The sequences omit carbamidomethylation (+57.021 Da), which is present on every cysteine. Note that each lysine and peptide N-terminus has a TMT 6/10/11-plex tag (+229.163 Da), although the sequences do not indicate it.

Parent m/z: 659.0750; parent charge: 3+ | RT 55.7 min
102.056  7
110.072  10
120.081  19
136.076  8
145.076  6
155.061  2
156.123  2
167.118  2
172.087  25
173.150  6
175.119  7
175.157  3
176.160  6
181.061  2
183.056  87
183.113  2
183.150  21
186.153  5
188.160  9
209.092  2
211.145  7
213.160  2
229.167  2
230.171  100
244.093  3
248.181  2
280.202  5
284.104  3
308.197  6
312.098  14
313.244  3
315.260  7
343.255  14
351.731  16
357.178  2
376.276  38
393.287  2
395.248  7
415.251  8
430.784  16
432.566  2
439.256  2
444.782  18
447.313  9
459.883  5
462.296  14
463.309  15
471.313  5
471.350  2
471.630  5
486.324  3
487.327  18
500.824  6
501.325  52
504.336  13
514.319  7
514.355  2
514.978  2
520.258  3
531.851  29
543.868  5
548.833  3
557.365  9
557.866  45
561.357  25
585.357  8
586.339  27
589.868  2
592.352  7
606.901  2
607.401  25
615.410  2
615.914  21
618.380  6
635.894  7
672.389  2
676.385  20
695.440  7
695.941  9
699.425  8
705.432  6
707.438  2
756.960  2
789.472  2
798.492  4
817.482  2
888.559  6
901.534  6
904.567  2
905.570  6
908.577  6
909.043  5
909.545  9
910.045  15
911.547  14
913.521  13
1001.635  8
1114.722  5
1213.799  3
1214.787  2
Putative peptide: LQDLVDKLQ(deam)SK
Estimated confidence: confident
Monoisotopic mass: 1974.1970 Da
Precursor mass error: +3.1 ppm
Cleavages seen: 10 of 10
Species: Mus musculus
Measured neutral mass: 1974.203 Da
Assignments: tag ion at 230.171 | y1 at 376.276 | y5 2+ at 531.851 | b3 at 586.339 | y2 at 463.309 | b1 at 343.255 | b6 at 913.521 | y8 2+ M+1 at 695.941 | b4 at 699.425 | a1 at 315.260 | y8 2+ at 695.440 | y3 at 592.352 | b7 2+ at 635.894 | y4 at 705.432 | b2 at 471.313 | b5 at 798.492 | b9 2+ at 756.960

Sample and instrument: The sample analysed here came from Mus musculus. Conditions of this sample: strain: C57BL/6 background; material: tibialis anterior muscle; health: mixed: healthy and Duchenne muscular dystrophy models; time: 16 weeks of age; multiplexed genotypes: wild type, mdx, mdx52 (3 mice each); fraction: IEF fraction 55. The protease here was trypsin. The instrument was Q Exactive, and the fragmentation method was HCD.